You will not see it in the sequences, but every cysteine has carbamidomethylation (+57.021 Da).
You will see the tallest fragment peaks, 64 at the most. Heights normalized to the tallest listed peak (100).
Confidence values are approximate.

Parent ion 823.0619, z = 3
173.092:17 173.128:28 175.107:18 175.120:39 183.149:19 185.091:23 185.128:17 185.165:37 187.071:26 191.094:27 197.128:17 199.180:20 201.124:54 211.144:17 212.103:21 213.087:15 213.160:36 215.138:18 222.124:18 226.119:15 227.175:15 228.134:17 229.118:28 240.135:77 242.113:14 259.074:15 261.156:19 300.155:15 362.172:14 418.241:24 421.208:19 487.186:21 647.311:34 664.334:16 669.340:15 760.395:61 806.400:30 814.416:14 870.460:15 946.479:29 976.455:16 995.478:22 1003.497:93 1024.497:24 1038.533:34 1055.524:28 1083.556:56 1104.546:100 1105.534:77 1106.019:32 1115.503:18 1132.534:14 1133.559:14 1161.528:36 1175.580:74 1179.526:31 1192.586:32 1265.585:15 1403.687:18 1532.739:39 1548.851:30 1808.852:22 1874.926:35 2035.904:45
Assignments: y3 = 418.241, y5 = 647.311, y6 = 760.395, y7 = 946.479, y8 = 1003.497, y9 = 1104.546, y10 = 1175.580, y12 = 1403.687, y13 = 1532.739, y17 = 1874.926, y18²⁺ = 995.478, y20²⁺ = 1105.534, b3 = 421.208, b11 = 1179.526, y14-H2O²⁺ = 814.416, b2-H2O = 240.135, int. AT = 173.092, int. LA = 185.128, int. TI-H2O = 197.128, int. DL-CO = 201.124, int. TI = 215.138, int. LN = 228.134, int. DL = 229.118, int. DLA = 300.155
Proposed sequence: EKYGDGATIEDLATGWLNDRDK
Posterior probability: 0.99
Alternative assignments: none in contention
Mods: none
Elemental formula: C106H163N29O39
Backbone bonds with an ion: 14 of 21
Source protein: Beta-hexosaminidase (exo I1, A0ABY3YZZ6)
Residues: 360-381
Protein's organism: Streptomyces rimosus

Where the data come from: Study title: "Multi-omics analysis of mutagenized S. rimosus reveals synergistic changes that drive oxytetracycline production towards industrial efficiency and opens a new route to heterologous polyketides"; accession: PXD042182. The sample under study is from Streptomyces rimosus subsp. rimosus. Recorded for this sample: material: cells. The sample was digested using trypsin. Instrument for these spectra: Q Exactive HF. Peaks come from MaxQuant's processed lists, in which most multiply charged fragments are given as 1+.